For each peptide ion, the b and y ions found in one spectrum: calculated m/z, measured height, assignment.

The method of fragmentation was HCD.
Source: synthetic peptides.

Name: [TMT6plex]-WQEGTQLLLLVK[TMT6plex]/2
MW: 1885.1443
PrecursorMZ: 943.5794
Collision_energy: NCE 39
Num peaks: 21
376.2757 999 y1
416.2495 579 b1
475.3441 539 y2
544.3081 500 b2
588.4282 480 y3
673.3507 440 b3
701.5123 360 y4
730.3721 250 b4
814.5963 230 y5
831.4199 320 b5
927.6804 120 y6
959.4784 939 b6
1072.5625 809 b7
1156.7866 20 y8
1185.6465 659 b8
1213.8081 70 y9
1298.7306 390 b9
1342.8507 60 y10
1411.8147 150 b10
1470.9093 50 y11
1510.8831 60 b11

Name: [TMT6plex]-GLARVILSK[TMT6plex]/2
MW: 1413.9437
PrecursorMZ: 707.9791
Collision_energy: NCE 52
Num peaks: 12
287.1917 999 b1
314.2106 57 b4++
376.2757 226 y1
400.2757 923 b2
463.3078 170 y2
471.3128 603 b3
576.3918 113 y3
627.4139 245 b4
689.4759 57 y4
726.4824 38 b5
788.5443 19 y5
839.5665 19 b6

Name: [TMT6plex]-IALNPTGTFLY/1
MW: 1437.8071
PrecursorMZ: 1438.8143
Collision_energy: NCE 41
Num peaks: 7
343.2543 719 b1
414.2914 999 b2
527.3754 350 b3
641.4184 310 b4
738.4711 20 b5
839.5188 10 b6
896.5403 20 b7

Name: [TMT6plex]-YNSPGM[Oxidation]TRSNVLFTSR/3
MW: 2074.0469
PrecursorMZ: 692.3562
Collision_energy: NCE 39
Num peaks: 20
175.1190 999 y1
262.1510 190 y2
363.1987 230 y3
393.2336 360 b1
507.2765 430 b2
510.2671 410 y4
540.3015 829 y9++
576.7871 30 b8++
590.8253 390 y10++
594.3085 609 b3
623.3511 529 y5
677.3246 190 b10++
722.4196 170 y6
726.8588 220 b11++
748.3827 420 b5
783.4008 140 b12++
836.4625 190 y7
856.9350 30 b13++
907.4589 60 b14++
923.4945 400 y8

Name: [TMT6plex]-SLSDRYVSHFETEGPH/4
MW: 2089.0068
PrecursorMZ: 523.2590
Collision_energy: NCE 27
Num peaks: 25
156.0768 999 y1
253.1295 180 y2
310.1510 160 y3
394.7268 30 b5++
408.6798 80 y7++
425.5612 200 b9+++
439.1936 80 y4
474.5840 90 b10+++
477.2092 30 y8++
486.8969 90 y12+++
517.5982 460 b11+++
525.7927 70 b7++
540.2413 360 y5
551.2808 140 b12+++
569.3087 430 b8++
594.2950 70 b13+++
613.3021 370 b14+++
632.3453 70 b4
637.8382 829 b9++
645.6530 170 b15+++
669.2839 270 y6
711.3724 40 b10++
775.8937 40 b11++
816.3522 110 y7
919.4495 70 b14++

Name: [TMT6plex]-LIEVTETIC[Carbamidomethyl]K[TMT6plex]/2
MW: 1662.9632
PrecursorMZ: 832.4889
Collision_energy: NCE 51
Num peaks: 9
343.2543 999 b1
376.2757 120 y1
456.3383 350 b2
536.3064 100 y2
585.3809 460 b3
649.3904 20 y3
684.4493 90 b4
785.4970 40 b5
914.5396 10 b6

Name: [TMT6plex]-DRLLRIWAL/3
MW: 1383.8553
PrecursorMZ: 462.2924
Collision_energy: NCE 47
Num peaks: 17
132.1019 999 y1
203.1390 184 y2
251.1528 894 b2++
307.6948 237 b3++
345.1971 710 b1
364.2368 368 b4++
386.2474 26 y6++
442.2874 184 b5++
442.7895 131 y7++
498.8294 105 b6++
501.2982 79 b2
520.8400 53 y8++
614.3823 53 b3
658.4035 105 y5
727.4664 237 b4
771.4875 131 y6
884.5717 53 y7

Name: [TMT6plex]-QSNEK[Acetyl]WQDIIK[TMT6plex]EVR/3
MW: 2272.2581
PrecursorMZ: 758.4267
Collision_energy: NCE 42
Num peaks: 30
175.1190 859 y1
274.1874 999 y2
358.2288 609 b1
380.7476 40 y4++
403.2299 170 y3
429.7296 30 b5++
437.2896 50 y5++
445.2608 240 b2
493.8316 569 y6++
522.7692 70 b6++
551.3451 60 y7++
559.3038 290 b3
615.3744 70 y8++
688.3463 569 b4
708.4141 70 y9++
793.4668 100 y10++
858.4518 579 b5
873.5719 120 y5
936.0250 50 b11++
958.5256 100 y13++
986.6560 150 y6
1000.5463 70 b12++
1044.5311 120 b6
1050.0804 100 b13++
1101.6830 140 y7
1172.5897 50 b7
1229.7415 150 y8
1287.6167 140 b8
1415.8208 130 y9
1585.9264 40 y10

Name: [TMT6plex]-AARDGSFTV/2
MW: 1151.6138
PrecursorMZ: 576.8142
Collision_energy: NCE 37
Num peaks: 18
118.0863 140 y1
219.1339 699 y2
301.2073 130 b1
322.1899 999 b4++
350.7006 90 b5++
366.2024 20 y3
372.2444 70 b2
394.2166 220 b6++
467.7508 320 b7++
510.2558 60 y5
518.2747 639 b8++
528.3455 20 b3
643.3725 20 b4
781.3839 20 y7
787.4260 40 b6
852.4210 80 y8
934.4944 60 b7
1035.5421 20 b8